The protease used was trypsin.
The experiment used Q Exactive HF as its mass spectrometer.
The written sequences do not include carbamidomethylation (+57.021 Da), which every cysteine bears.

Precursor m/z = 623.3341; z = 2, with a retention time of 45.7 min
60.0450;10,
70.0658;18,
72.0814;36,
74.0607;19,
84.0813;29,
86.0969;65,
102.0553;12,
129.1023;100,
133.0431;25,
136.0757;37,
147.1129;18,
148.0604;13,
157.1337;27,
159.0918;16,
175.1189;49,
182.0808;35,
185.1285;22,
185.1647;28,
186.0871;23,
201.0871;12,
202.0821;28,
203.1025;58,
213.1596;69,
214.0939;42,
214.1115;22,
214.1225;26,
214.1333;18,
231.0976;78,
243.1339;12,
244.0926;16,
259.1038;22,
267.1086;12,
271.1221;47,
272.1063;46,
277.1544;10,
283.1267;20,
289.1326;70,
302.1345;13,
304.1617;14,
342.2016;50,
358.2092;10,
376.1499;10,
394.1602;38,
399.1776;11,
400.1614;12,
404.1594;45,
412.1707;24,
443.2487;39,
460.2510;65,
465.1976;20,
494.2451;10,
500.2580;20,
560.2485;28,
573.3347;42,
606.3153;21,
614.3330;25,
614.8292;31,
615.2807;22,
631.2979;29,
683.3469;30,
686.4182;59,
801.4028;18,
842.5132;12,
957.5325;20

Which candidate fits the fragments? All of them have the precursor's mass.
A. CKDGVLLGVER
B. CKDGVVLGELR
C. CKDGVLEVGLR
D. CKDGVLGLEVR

Choice A (CKDGVLLGVER).

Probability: 99%
Assignments: b2+ = 289.13, y4+ = 460.25, imm L/I = 86.10, y6+ = 686.42, y1+ = 175.12, b2-H2O+ = 271.12, b2-NH3+ = 272.11, b3+ = 404.16, y5+ = 573.33, imm V = 72.08, prec-H2O++ isotope = 614.83, imm K-NH3 = 84.08, b5+ = 560.25, a1+ = 133.04, prec-H2O++ = 614.33, y9+ = 957.53, y2+ = 304.16, y8+ = 842.51, imm E = 102.06